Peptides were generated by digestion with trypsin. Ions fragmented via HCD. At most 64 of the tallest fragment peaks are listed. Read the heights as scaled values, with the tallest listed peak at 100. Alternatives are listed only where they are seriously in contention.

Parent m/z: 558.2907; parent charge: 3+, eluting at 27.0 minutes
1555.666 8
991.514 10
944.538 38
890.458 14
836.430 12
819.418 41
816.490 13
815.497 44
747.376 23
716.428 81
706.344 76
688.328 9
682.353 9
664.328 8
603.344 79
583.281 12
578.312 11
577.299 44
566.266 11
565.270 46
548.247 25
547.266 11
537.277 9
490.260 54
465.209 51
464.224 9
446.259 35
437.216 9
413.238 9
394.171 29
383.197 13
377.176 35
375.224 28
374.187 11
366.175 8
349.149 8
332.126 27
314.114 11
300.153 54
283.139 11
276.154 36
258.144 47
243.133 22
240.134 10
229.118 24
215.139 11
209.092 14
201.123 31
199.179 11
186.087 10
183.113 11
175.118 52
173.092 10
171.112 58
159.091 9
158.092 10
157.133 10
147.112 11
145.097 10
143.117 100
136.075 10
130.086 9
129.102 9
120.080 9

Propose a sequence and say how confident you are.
{"QPANATVTAIEMAVEK": "almost certain, 99%"}

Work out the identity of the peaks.
* 147.112 = y1
* 276.154 = y2
* 375.224 = y3
* 446.259 = y4
* 577.299 = y5
* 706.344 = y6
* 819.418 = y7
* 890.458 = y8
* 991.514 = y9
* 583.281 = b6
* 682.353 = b7
* 129.102 = y1-H2O
* 130.086 = y1-NH3
* 258.144 = y2-H2O
* 688.328 = y6-H2O
* 437.216 = y8-NH3 2+
* 537.277 = y10-NH3 2+
* 209.092 = b2-NH3
* 394.171 = b4-NH3
* 464.224 = b5-H2O
* 465.209 = b5-NH3
* 565.270 = b6-H2O
* 566.266 = b6-NH3
* 664.328 = b7-H2O
* 836.430 = b9-H2O
* 283.139 = PAN internal
* 314.114 = EMA-H2O internal
* 332.126 = EMA internal
Probable co-eluting peptide: GIEVLLLSDR/2 at m/z 557.83, with b2 171.112, y1 175.118, b3 300.153, y3 377.176, y4 490.260, y5 603.344, y6 716.428, y7 815.497, y8 944.538